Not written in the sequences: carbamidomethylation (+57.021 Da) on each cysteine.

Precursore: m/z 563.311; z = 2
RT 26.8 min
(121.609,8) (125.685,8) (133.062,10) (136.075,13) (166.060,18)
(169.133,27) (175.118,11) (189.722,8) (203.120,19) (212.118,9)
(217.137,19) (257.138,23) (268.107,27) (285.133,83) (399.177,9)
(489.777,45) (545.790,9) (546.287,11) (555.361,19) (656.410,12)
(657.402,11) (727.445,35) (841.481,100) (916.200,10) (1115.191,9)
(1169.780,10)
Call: FHNATPLGIR
Match confidence: 99%
PTMs: none
Calculated monoisotopic mass: 1124.6091 Da
Share of listed intensity explained: 60%
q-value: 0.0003
Protein's organism: Caenorhabditis elegans
Precursor neutral mass: 1124.607 Da
Marked peaks: y1 175.118; a2 257.138; b2 285.133; b3 399.177; y9^2 489.777; y5 555.361; y6 656.410; y7 727.445; y8 841.481

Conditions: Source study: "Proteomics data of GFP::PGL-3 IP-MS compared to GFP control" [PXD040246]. The sample analysed here came from Caenorhabditis elegans. Sample details: material: embryos; treatment: heat stress (26 °C); extract: GFP-Trap immunoprecipitation. Protein cleavage by trypsin. Acquisition: HCD on Orbitrap Exploris 480.